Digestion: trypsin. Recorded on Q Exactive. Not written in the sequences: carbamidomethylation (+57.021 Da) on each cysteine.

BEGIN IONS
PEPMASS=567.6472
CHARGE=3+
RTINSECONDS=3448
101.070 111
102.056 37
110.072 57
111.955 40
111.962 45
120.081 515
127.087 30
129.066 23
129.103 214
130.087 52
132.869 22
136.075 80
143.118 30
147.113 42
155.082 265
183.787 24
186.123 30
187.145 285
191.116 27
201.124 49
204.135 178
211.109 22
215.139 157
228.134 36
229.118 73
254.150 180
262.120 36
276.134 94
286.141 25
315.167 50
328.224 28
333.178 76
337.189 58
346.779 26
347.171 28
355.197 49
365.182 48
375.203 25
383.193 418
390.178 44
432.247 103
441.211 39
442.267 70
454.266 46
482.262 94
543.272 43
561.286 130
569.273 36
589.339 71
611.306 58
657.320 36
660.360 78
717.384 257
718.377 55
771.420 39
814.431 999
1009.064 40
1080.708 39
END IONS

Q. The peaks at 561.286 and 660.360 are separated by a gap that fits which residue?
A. Subtraction gives 99.074, which matches the residue mass of valine (V) (99.068).

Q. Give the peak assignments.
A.
ion	m/z
y1	147.113
y2	204.135
y3	333.178
y4	432.247
y5	561.286
y6	660.360
y8	814.431
b2	215.139
b3	328.224
b4	442.267
b5	589.339
y1-H2O	129.103
y1-NH3	130.087
y2-H2O	186.123
y3-H2O	315.167
y5-H2O	543.272
a2	187.145
int(PG-CO)	127.087
int(PG)	155.082
int(VE-CO)	201.124
int(VE-H2O)	211.109
int(LN)	228.134
int(VE)	229.118
int(VPG)	254.150
int(NF)	262.120
int(FQ)	276.134
int(GVE)	286.141
int(FQA)	347.171
int(LNF)	375.203
int(PGVE)	383.193
int(NFQ)	390.178
int(PGVEV)	482.262
int(PGVEVE)	611.306
imm(Q)	101.070
imm(E)	102.056
imm(F)	120.081

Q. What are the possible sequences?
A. TLLNFQAVPGVEVEGK 99%

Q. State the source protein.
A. RND family efflux transporter MFP subunit (TPE_0413, S6A7Y8, Treponema pedis), residues 207 to 222.

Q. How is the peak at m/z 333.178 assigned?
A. It is y3 at m/z 333.178: the last 3 residues (EGK), charge 1+.

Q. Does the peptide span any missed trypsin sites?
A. Missed cleavages: none.